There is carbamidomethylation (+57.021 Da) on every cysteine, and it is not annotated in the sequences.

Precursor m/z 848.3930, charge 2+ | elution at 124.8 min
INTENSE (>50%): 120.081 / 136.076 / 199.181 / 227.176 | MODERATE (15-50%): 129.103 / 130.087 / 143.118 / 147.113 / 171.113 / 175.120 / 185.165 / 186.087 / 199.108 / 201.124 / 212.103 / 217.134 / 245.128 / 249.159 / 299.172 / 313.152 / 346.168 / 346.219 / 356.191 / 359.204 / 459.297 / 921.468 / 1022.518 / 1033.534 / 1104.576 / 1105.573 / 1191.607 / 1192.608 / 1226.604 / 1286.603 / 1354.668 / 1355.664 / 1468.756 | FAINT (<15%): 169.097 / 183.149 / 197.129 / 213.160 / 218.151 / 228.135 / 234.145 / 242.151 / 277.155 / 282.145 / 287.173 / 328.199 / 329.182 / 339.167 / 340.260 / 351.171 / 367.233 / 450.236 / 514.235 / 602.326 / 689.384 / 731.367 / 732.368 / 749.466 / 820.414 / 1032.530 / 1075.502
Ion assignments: 120.081 Imm-F; 129.103 y1-H2O; 130.087 y1-NH3; 136.076 Imm-Y; 147.113 y1; 217.134 a2; 245.128 b2; 287.173 y3-CH4SO; 351.171 y3; 450.236 y4-CH4SO; 514.235 y4; 1075.502 y9-CH4SO; 1286.603 y11-CH4SO
Possible sequences:
  FPTPNSFEYVYGM(ox)K, fairly high
Modifications: oxidation on M13
Molecular formula: C80H110N16O23S
Error: +3.8 ppm
Matched intensity: 22%
Cleavages seen: 4 of 13
Source protein: RRM domain-containing protein (nono-1, B3GWA1)
Precursor neutral mass: 1694.771 Da
Residues whose order the peaks leave open: F1-P2, T3-V10, G12-M13

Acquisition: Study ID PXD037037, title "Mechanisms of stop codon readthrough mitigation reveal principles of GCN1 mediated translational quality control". Organisms in this study: Caenorhabditis elegans and Homo sapiens. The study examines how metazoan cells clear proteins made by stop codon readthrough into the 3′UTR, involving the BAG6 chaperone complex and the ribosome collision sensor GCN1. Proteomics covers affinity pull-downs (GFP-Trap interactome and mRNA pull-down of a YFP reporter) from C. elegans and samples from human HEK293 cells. Enzyme: trypsin. Data were collected with HCD fragmentation on Q Exactive HF.